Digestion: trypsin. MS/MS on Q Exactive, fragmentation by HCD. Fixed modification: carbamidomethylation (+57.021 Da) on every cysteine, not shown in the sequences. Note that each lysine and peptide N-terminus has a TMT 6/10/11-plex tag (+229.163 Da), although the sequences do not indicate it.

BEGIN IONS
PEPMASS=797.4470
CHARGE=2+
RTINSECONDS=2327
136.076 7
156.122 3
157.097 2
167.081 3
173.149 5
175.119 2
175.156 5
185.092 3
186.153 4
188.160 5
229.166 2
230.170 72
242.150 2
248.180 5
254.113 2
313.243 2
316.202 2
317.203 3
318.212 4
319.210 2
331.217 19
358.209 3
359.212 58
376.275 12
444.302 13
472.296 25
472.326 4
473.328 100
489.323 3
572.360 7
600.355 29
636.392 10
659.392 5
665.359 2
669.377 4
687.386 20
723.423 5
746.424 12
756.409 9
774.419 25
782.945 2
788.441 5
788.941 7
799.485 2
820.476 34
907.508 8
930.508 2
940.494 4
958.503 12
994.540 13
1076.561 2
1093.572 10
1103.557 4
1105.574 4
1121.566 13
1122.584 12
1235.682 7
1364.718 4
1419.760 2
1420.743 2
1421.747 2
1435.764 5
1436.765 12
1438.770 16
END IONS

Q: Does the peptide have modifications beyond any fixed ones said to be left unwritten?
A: None.

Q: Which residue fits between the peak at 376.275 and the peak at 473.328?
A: The two peaks differ by 97.053; this matches proline (P), residue mass 97.053.

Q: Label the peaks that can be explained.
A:
376.275 → y1
473.328 → y2
636.392 → y3
723.423 → y4
820.476 → y5
907.508 → y6
994.540 → y7
1235.682 → y9
359.212 → b1
472.296 → b2
600.355 → b3
687.386 → b4
774.419 → b5
958.503 → b7
1121.566 → b8
1105.574 → y8-NH3
669.377 → b4-H2O
756.409 → b5-H2O
940.494 → b7-H2O
1103.557 → b8-H2O
331.217 → a1
444.302 → a2
572.360 → a3
659.392 → a4
746.424 → a5
930.508 → a7
1093.572 → a8
788.441 → precursor-H2O++
788.941 → precursor-NH3++
157.097 → internal SP-CO
167.081 → internal SP-H2O
185.092 → internal SP
242.150 → internal IQ
136.076 → Y immonium
230.170 → tag ion

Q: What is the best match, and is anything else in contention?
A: EIQSSPSYPK - high

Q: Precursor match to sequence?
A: Calculation gives m/z 797.4481, hence an error of -1.3 ppm.

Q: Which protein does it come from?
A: Collagen alpha-2(VI) chain (COL6A2, A0A669DD31), residues 131 to 140.

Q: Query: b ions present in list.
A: b1, b2, b3, b4, b5, b7 and b8.